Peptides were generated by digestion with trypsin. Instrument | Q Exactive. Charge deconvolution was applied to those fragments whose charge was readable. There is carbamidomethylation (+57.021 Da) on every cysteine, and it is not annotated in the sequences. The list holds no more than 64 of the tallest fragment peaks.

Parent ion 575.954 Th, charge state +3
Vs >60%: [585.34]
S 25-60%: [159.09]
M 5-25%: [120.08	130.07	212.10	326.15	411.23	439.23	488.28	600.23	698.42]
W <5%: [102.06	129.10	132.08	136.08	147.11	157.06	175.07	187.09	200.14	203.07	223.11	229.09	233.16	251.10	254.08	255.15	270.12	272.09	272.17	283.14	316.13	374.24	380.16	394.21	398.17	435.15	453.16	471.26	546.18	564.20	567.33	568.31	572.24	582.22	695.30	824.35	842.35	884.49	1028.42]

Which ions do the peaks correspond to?
147.11 -> y1; 374.24 -> y3; 488.28 -> y4; 585.34 -> y5; 698.42 -> y6; 884.49 -> y7; 203.07 -> b2; 453.16 -> b4; 600.23 -> b5; 842.35 -> b7; 1028.42 -> b8; 129.10 -> y1-H2O; 471.26 -> y4-NH3; 568.31 -> y5-NH3; 272.09 -> b3-H2O; 435.15 -> b4-H2O; 582.22 -> b5-H2O; 695.30 -> b6-H2O; 824.35 -> b7-H2O; 175.07 -> a2; 572.24 -> a5; 212.10 -> PN internal; 223.11 -> SY-CO internal; 229.09 -> NN internal; 251.10 -> SY internal; 316.13 -> EW internal; 326.15 -> PNN internal; 380.16 -> SYF-H2O internal; 398.17 -> SYF internal; 439.23 -> IPNN internal; 102.06 -> immonium E; 120.08 -> immonium F; 136.08 -> immonium Y; 159.09 -> immonium W

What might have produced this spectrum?
N[Deamidated]SSYFIEWIPNNIK
P(correct): 99%